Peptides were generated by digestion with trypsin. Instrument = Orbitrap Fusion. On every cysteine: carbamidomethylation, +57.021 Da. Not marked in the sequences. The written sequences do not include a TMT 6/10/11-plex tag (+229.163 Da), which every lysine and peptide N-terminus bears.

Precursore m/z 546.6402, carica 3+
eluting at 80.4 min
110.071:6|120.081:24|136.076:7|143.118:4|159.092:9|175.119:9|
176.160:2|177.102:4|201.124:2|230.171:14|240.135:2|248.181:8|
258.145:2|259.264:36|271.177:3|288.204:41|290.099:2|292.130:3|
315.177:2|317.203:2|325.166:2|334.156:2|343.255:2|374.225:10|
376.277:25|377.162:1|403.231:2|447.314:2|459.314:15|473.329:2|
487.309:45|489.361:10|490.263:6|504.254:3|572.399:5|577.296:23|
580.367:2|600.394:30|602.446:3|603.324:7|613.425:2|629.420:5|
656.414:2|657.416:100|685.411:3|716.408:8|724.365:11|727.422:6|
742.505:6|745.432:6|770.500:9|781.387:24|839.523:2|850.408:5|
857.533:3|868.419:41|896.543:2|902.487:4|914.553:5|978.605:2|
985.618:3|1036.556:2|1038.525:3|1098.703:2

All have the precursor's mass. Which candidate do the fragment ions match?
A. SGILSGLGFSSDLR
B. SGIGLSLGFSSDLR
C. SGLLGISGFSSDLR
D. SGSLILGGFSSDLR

C, sequence SGLLGISGFSSDLR. Compare the matched b and y ions: 14 for A, 13 for B, 17 for C and 11 for D.

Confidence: secure
Peak identities: 120.081: imm F, 175.119: y1, 201.124: int. IS, 230.171: tag ion, 240.135: int. GIS-H2O, 258.145: int. GIS, 271.177: y2-NH3, 288.204: y2, 290.099: int. SSD, 292.130: int. SGF, 317.203: b1, 374.225: b2, 403.231: y3, 459.314: a3, 487.309: b3, 490.263: y4, 572.399: a4, 577.296: y5, 600.394: b4, 629.420: a5, 657.416: b5, 724.365: y6, 742.505: a6, 770.500: b6, 781.387: y7, 839.523: b7-H2O, 850.408: y8-H2O, 857.533: b7, 868.419: y8, 896.543: b8-H2O, 914.553: b8, 1038.525: y10